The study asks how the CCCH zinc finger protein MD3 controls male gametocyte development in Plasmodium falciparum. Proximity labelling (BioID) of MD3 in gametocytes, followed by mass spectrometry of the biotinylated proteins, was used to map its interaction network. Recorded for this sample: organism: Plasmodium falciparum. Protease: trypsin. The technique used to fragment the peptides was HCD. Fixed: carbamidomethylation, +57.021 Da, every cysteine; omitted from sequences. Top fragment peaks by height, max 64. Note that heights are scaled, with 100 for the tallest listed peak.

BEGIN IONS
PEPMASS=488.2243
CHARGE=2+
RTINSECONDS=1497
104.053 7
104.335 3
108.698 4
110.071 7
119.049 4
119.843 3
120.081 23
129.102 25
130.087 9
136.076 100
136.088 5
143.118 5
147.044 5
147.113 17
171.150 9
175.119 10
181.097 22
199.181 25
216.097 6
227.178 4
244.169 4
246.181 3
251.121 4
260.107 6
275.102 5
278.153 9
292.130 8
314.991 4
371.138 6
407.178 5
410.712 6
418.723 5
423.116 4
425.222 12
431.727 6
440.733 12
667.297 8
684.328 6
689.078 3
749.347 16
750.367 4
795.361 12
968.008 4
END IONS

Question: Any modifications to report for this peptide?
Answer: No, there is none to report.

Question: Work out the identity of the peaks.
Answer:
ion	m/z
Imm-M	104.05
Imm-F	120.08
y1-H2O	129.10
y1-NH3	130.09
Imm-Y	136.08
y1	147.11
int. QM	260.11
b2-NH3	275.10
y2	278.15
b2	292.13
int. QMF	407.18
y3	425.22
y5-NH3	667.30
y5	684.33
y6-NH3	795.36

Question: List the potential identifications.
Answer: YQQMFMK
Confidence: probable, 95%